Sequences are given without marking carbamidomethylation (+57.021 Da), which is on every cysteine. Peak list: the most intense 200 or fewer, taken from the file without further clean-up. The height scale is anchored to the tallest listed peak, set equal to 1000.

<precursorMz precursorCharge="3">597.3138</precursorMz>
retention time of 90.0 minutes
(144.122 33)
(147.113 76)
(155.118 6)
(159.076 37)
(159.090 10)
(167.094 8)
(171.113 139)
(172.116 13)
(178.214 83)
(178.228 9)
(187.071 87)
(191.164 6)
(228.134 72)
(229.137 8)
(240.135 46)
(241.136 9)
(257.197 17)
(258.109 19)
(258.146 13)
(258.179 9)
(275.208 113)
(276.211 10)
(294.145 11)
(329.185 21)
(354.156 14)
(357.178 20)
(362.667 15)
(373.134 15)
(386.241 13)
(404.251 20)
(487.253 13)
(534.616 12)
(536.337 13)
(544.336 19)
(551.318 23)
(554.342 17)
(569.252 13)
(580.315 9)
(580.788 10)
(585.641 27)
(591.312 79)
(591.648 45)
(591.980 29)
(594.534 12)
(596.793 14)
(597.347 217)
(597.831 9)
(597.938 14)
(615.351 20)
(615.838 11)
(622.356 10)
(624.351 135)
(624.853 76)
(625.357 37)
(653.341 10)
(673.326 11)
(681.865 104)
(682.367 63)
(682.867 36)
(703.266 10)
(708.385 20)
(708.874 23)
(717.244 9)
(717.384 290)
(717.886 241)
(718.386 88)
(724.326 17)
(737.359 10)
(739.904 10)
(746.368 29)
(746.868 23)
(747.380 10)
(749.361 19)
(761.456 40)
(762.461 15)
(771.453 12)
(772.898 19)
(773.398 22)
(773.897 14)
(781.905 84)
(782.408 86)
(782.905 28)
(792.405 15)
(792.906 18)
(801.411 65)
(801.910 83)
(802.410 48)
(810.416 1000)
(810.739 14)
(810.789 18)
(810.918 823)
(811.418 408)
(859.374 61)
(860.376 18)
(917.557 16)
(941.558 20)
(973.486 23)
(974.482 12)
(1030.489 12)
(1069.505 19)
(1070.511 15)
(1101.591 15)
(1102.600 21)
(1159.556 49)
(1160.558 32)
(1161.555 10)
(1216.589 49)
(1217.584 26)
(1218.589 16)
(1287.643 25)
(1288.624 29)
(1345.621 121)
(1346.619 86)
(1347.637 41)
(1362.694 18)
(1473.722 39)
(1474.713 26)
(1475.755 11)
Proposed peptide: GLGEADCGLRPLFEKK - 99%
Molecular formula: C78H128N22O24S
Error: +0.2 ppm
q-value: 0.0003
Precursor neutral mass: 1788.920 Da
Termini: one end was not made by the enzyme
Labelled peaks:
ion	m/z
y1	147.113
y2	275.208
y3	404.251
y4	551.318
y6	761.456
y7	917.557
y9++	544.336
y10++	624.351
y11++	681.865
y12++	717.384
y13++	781.905
y14++	810.416
b2	171.113
b3	228.134
b4	357.178
b7	703.266
y2-H2O	257.197
y2-NH3	258.179
y3-H2O	386.241
y10-H2O++	615.351
y10-NH3++	615.838
y12-NH3++	708.874
y13-H2O++	772.898
y13-NH3++	773.398
y14-H2O++	801.411
y14-NH3++	801.910
b14-H2O++	749.361
a4	329.185
parent-H2O+++	591.312
int. GE-CO	159.076
int. GE	187.071
int. EK-H2O	240.135
int. GEA	258.109
int. EK	258.146
int. GEAD	373.134
int. PLFE	487.253
b2 13C	172.116
b3 13C	229.137
int. EK-H2O 13C	241.136
y2 13C	276.211
parent-H2O+++ 13C	591.648
parent-H2O+++ 13C2	591.980
y10++ 13C	624.853
y10++ 13C2	625.357
y11++ 13C	682.367
y11++ 13C2	682.867
y12++ 13C	717.886
y12++ 13C2	718.386
y6 13C	762.461
y13-NH3++ 13C	773.897
y13++ 13C	782.408
y13++ 13C2	782.905
y14-NH3++ 13C	802.410
y14++ 13C	810.918
y14++ 13C2	811.418

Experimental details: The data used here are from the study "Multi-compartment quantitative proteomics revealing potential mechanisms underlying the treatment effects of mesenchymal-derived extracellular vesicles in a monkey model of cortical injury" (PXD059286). The sample derives from Macaca mulatta. Sample conditions: material: depleted plasma; health: cortical injury of primary motor cortex; time: 14 days after injury (before second infusion). The protein sample was treated with trypsin for digestion. Tandem mass spectra were obtained on Orbitrap Fusion Lumos by means of HCD fragmentation.